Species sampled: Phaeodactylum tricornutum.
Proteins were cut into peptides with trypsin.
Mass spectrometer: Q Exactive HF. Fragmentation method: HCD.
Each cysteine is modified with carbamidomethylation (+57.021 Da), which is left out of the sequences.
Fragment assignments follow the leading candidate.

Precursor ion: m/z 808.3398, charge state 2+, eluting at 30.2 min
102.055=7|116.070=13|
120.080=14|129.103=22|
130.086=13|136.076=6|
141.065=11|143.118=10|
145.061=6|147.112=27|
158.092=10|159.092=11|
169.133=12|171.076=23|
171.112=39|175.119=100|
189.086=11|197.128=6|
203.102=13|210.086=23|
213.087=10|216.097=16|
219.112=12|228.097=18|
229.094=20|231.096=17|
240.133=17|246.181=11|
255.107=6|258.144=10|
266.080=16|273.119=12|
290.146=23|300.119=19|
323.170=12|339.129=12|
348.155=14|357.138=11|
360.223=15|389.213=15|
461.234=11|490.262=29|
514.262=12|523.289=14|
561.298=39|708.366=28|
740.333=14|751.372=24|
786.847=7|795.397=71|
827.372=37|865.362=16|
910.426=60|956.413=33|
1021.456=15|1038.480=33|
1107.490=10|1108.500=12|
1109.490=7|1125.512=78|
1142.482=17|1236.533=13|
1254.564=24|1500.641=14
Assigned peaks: 147.112 = y1; 246.181 = y2; 360.223 = y3; 523.289 = y4; 740.333 = y6; 827.372 = y7; 956.413 = y8; 1142.482 = y9; 273.119 = b3; 129.103 = y1-H2O; 130.086 = y1-NH3; 141.065 = b2-H2O; 255.107 = b3-H2O; 102.055 = imm. E; 136.076 = imm. Y; 159.092 = imm. W
Peptide call: GTNNSWESGCYNVK
Chance of being right: 0.99
Modifications: only the fixed ones; Intensity explained: 20%; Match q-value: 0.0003; Protein: glucose-6-phosphate 1-epimerase (PTTT1_LOCUS30700, A0A8J9S988); Protein positions: 114-127; Species: Phaeodactylum tricornutum; Measured neutral mass: 1614.665 Da; Residues the ladder does not order: G1-N3, N4-S5, G9-C10